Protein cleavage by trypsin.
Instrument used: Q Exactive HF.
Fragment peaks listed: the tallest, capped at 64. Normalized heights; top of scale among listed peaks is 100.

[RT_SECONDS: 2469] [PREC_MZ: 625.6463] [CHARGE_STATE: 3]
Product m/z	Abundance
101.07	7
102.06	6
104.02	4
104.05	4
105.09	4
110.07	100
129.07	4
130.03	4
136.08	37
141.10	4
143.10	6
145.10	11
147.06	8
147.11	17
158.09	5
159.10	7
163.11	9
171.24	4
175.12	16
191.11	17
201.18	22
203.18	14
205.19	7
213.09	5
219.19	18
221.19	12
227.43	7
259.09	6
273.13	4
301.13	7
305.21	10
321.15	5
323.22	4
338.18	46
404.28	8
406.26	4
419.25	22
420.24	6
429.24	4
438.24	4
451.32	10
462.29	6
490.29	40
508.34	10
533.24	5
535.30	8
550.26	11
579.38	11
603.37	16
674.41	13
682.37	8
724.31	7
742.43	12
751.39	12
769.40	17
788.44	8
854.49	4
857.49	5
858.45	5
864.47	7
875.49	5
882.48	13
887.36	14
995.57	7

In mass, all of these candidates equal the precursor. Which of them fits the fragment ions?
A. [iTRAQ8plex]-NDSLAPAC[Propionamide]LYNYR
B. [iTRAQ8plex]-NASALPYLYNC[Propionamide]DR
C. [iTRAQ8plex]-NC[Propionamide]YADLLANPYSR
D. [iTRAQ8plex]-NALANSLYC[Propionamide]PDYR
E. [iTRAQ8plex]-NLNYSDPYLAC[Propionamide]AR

Select D ([iTRAQ8plex]-NALANSLYC[Propionamide]PDYR). The number of matched b and y ions is 3 for A, 3 for B, 2 for C, 11 for D and 2 for E.

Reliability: 0.90
Annotated peaks: immonium Y (136.08); y1-17 (158.09); y1 (175.12); cleaved tag (305.21); y2-17 (321.15); y2 (338.18); b1 (419.25); a2 (462.29); b2 (490.29); y4-17 (533.24); y4 (550.26); b3 (603.37); b4 (674.41); y5 (724.31); b5 (788.44); b6-18 (857.49); b6-17 (858.45); b6 (875.49); y6 (887.36)